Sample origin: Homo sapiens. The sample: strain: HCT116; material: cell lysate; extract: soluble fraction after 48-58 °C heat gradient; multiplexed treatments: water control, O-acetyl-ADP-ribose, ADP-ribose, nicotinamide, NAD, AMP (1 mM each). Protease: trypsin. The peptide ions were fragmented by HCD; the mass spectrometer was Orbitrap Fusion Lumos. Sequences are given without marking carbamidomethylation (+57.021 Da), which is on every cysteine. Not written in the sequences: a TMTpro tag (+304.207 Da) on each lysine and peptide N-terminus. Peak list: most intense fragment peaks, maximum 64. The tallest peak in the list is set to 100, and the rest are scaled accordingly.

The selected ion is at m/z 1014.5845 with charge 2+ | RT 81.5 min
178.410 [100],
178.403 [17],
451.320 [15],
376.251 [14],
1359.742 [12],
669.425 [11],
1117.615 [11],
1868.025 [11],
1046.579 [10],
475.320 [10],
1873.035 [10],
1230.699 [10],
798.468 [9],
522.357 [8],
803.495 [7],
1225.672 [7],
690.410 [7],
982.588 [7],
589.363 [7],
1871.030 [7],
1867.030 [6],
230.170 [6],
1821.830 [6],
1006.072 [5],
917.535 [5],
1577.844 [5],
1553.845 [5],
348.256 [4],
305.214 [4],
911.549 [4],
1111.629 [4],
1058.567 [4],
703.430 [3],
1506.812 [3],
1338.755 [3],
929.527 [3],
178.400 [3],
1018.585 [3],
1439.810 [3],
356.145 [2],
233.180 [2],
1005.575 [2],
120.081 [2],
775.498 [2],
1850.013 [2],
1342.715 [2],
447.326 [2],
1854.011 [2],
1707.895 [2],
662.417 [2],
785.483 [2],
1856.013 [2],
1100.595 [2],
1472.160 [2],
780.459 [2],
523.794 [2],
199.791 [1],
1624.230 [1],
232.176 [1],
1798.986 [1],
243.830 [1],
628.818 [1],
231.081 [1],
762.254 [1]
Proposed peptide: AVNTLNEALEFAK (prob. 0.99)
Molecular formula: C79[13C]14H152N18[15N]4O27
Backbone bonds with an ion: 12 of 12
Source protein: Carbamoyl-phosphate synthase [ammonia], mitochondrial (CPS1, P31327)
Position in protein: 1108-1120
Protein's organism: Homo sapiens
Order taken from the database: none
Peak identities:
178.410 [100] none,
178.403 [17] none,
451.320 [15] y1,
376.251 [14] b1,
1359.742 [12] b10,
669.425 [11] y3,
1117.615 [11] b8,
1868.025 [11] none,
1046.579 [10] b7,
475.320 [10] b2,
1873.035 [10] none,
1230.699 [10] b9,
798.468 [9] y4,
522.357 [8] y2,
803.495 [7] b5,
1225.672 [7] y8,
690.410 [7] b4,
982.588 [7] y6,
589.363 [7] b3,
1871.030 [7] none,
1867.030 [6] none,
230.170 [6] none,
1821.830 [6] none,
1006.072 [5] precursor-NH3 2+,
917.535 [5] b6,
1577.844 [5] b12,
1553.845 [5] y11,
348.256 [4] a1,
305.214 [4] intact tag,
911.549 [4] y5,
1111.629 [4] y7,
1058.567 [4] none,
703.430 [3] none,
1506.812 [3] b11,
1338.755 [3] y9,
929.527 [3] none,
178.400 [3] none,
1018.585 [3] a7,
1439.810 [3] y10,
356.145 [2] none,
233.180 [2] none,
1005.575 [2] precursor-H2O 2+,
120.081 [2] immonium F,
775.498 [2] a5,
1850.013 [2] none,
1342.715 [2] b10-NH3,
447.326 [2] a2,
1854.011 [2] none,
1707.895 [2] none,
662.417 [2] a4,
785.483 [2] b5-H2O,
1856.013 [2] none,
1100.595 [2] b8-NH3,
1472.160 [2] none,
780.459 [2] y4-H2O,
523.794 [2] none,
199.791 [1] none,
1624.230 [1] none,
232.176 [1] none,
1798.986 [1] none,
243.830 [1] none,
628.818 [1] none,
231.081 [1] none,
762.254 [1] none